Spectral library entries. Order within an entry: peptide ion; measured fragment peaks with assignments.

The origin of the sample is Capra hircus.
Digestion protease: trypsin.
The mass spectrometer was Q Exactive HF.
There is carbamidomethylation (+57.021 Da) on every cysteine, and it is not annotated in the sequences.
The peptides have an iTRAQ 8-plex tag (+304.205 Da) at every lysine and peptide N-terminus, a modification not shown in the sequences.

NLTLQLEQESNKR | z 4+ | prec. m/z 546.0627
(101.07,29) = imm(Q)
(102.05,10) = imm(E)
(110.07,12)
(131.12,8)
(133.04,6)
(136.08,16)
(139.09,6)
(141.09,12)
(143.11,5)
(145.10,12)
(147.11,18)
(149.12,6)
(153.11,29)
(159.10,6)
(163.11,7)
(175.12,16) = y1
(187.14,10)
(196.15,5)
(197.13,13)
(201.18,31)
(203.18,25)
(205.19,8)
(214.15,7)
(215.14,7)
(219.19,20)
(221.19,13)
(223.20,6)
(225.12,6)
(240.10,8)
(242.15,11)
(299.68,11)
(305.21,17) = cleaved tag
(308.19,15)
(323.22,7)
(350.74,6)
(391.26,5) = a1
(404.75,8) = y4^2
(418.30,20)
(419.25,100) = b1
(433.27,5)
(451.31,11)
(461.31,5)
(469.27,6) = y5^2
(504.34,13) = a2
(508.34,5)
(518.36,11)
(524.79,7) = y6-NH3^2
(531.38,6)
(532.33,30) = b2
(533.30,15) = y6^2
(538.34,5)
(589.36,12)
(597.82,15) = y7^2
(615.37,36) = b3-H2O
(633.38,20) = b3
(654.37,17) = y8^2
(709.88,10) = y9-NH3^2
(746.47,7) = b4
(808.49,7) = y4
(874.52,5) = b5
(890.44,6)
(1003.53,6)
(1114.55,5)
(1194.63,7) = y7
Conf.: 0.99

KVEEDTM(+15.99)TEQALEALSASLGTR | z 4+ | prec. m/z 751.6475
(101.07,32) = imm(Q)
(102.06,31) = imm(E)
(110.07,14)
(141.10,14)
(145.10,13)
(147.11,21)
(157.13,20) = int(AL-CO)
(158.09,17) = y1-NH3
(171.23,13)
(175.12,38) = y1
(185.13,15) = int(AL)
(185.16,13)
(201.12,13) = int(LS)
(201.18,34)
(203.18,21)
(219.19,41)
(221.20,24)
(227.42,57)
(240.10,14)
(243.13,25) = int(LE)
(305.21,17) = cleaved tag
(333.18,19) = y3
(369.26,28) = b1^2
(418.79,22) = b2^2
(446.27,14) = y4
(451.31,23)
(480.59,13)
(483.31,23) = b3^2
(533.31,38) = y5
(547.83,20) = b4^2
(594.30,15)
(604.34,40) = y6
(605.34,85) = b5^2
(608.66,15)
(629.66,22)
(646.86,31) = b6-H2O^2
(655.87,51) = b6^2
(691.38,100) = y7
(697.39,34)
(706.40,15)
(729.39,72) = b7^2
(737.51,16) = b1
(738.90,18)
(739.42,15)
(757.91,14)
(770.91,17) = b8-H2O^2
(779.91,43) = b8^2
(803.42,17)
(804.46,44) = y8
(805.46,16)
(822.41,17)
(835.43,17) = b9-H2O^2
(844.43,59) = b9^2
(857.44,13)
(875.49,40) = y9
(876.48,40)
(877.50,15)
(908.47,38) = b10^2
(935.48,13) = b11-NH3^2
(943.98,34) = b11^2
(992.00,13) = b12-NH3^2
(1004.52,60) = y10
(1117.61,15) = y11
(2886.34,16)
Conf.: 0.99

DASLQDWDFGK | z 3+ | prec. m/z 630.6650
(101.07,36) = imm(Q)
(102.05,32)
(110.07,48)
(129.07,18)
(130.07,49)
(132.89,17)
(139.09,17)
(141.09,22)
(145.10,38)
(147.11,21)
(149.12,22)
(159.09,100) = imm(W)
(159.11,27)
(171.38,25)
(201.18,67)
(203.18,29)
(205.19,19)
(219.19,30)
(221.20,32)
(227.42,59)
(305.11,14)
(305.21,33) = cleaved tag
(420.24,64) = b1
(451.31,41) = y1
(474.69,15)
(491.27,29) = b2
(508.33,44) = y2
(509.35,16)
(560.30,44) = b3-H2O
(578.30,48) = b3
(655.40,34) = y3
(673.37,16) = b4-H2O
(691.39,16) = b4
(819.45,21) = b5
(934.47,23) = b6
(1096.28,21)
(1108.51,17)
Conf.: 0.99

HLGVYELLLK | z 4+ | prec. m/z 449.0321
(102.06,19) = imm(E)
(129.10,11)
(136.08,40) = imm(Y)
(139.09,8)
(147.11,8)
(149.60,8)
(192.76,8)
(201.18,26)
(203.18,12)
(205.19,12)
(219.19,25)
(221.19,9)
(221.64,21) = b1^2
(227.44,20)
(252.26,8)
(278.18,9) = b2^2
(293.11,16) = int(YE)
(305.21,13) = cleaved tag
(306.69,100) = b3^2
(342.23,56)
(356.22,80) = b4^2
(423.76,20)
(437.76,44) = b5^2
(442.27,48) = b1
(451.31,63) = y1
(488.28,16)
(502.28,61) = b6^2
(555.35,14) = b2
(564.40,36) = y2
(612.37,12) = b3
(683.46,8)
(711.45,18) = b4
(874.50,12) = b5
(1003.55,11) = b6
Conf.: 0.99